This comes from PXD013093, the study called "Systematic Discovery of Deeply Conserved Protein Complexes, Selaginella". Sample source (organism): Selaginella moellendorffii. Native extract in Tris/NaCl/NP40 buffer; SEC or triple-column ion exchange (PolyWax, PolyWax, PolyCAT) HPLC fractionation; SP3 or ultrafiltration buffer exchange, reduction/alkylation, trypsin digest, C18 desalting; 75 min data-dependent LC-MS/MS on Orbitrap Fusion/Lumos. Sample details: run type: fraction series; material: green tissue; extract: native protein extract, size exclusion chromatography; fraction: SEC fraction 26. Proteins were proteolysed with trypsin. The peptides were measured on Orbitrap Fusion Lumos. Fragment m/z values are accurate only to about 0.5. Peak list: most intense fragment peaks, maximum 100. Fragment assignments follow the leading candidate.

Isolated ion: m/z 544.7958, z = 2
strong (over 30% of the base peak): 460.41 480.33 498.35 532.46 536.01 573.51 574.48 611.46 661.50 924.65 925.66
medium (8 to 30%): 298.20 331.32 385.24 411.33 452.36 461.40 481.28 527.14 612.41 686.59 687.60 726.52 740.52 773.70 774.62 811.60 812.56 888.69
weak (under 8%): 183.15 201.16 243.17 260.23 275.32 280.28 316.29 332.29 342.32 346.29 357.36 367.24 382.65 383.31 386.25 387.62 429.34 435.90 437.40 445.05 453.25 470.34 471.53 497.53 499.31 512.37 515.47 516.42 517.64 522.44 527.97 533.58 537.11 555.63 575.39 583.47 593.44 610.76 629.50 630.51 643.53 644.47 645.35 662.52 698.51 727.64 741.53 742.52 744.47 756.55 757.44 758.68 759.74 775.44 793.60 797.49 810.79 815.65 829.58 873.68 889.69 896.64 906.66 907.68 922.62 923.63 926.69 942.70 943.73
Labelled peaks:
* 260.23 = y(2)
* 298.20 = b(3)-H2O
* 316.29 = b(3)
* 331.32 = y(3)
* 385.24 = b(4)-H2O
* 460.41 = y(4)
* 461.40 = y(4) iso1
* 480.33 = y(9)++
* 498.35 = b(5)-H2O
* 499.31 = b(5)-H2O iso1
* 516.42 = b(5)
* 536.01 = prec-H2O++
* 573.51 = y(5)
* 574.48 = y(5) iso1
* 611.46 = b(6)-H2O
* 612.41 = b(6)-H2O iso1
* 629.50 = b(6)
* 630.51 = b(6) iso1
* 686.59 = y(6)
* 687.60 = y(6) iso1
* 740.52 = b(7)-H2O
* 741.53 = b(7)-H2O iso1
* 773.70 = y(7)
* 811.60 = b(8)-H2O
* 812.56 = b(8)-H2O iso1
* 888.69 = y(8)
* 889.69 = y(8) iso1
* 924.65 = b(9)-H2O
* 925.66 = b(9)-H2O iso1
Peptide matches:
- EADSLIEAIK 0.99
Modifications: none
Elemental formula: C47H81N11O18
Calculated monoisotopic mass: 1087.5761 Da
Precursor error: +0.9 ppm
Matched intensity: 66%
Backbone bonds with an ion: 8 of 9
Neutral mass: 1087.577 Da